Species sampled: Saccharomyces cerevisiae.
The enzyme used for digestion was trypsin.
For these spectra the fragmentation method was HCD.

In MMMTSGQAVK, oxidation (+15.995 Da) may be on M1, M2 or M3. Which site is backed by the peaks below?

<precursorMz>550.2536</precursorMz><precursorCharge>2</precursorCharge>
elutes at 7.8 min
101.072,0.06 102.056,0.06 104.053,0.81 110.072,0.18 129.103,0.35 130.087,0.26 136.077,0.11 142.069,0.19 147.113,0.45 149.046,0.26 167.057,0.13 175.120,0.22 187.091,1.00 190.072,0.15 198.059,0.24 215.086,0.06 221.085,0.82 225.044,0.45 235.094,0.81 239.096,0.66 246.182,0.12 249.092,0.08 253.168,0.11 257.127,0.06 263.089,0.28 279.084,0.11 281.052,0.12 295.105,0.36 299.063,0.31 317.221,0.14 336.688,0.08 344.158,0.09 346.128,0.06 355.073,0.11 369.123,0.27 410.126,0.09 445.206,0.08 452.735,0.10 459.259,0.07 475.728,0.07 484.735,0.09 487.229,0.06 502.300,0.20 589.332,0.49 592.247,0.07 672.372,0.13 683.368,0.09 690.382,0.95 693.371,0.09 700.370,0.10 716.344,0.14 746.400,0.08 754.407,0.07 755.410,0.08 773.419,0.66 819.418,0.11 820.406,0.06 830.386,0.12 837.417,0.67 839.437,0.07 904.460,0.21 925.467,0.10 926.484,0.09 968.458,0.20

Evidence: b2 at 263.089 and y8 at 837.417. Fits M3. Does not fit M2. b2 at 263.089, y8 at 837.417 and y9 at 968.458 can be matched with the modification on M3, but not with it on M1. M3 carries the modification: MMM(ox)TSGQAVK.

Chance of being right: 0.99
What each peak is:
ion	m/z
immonium Q	101.072
immonium M	104.053
y1-H2O	129.103
y1-NH3	130.087
y1	147.113
a2	235.094
y2	246.182
int(GQA)	257.127
b2	263.089
y3	317.221
y7-H2O^2	336.688
int(SGQA)	344.158
b3-CH4SO	346.128
b3	410.126
y9-CH4SO^2	452.735
y9-H2O^2	475.728
y9^2	484.735
y5	502.300
y6	589.332
y7-H2O	672.372
y7	690.382
y8-CH4SO	773.419
y8	837.417
y9-CH4SO	904.460
y9	968.458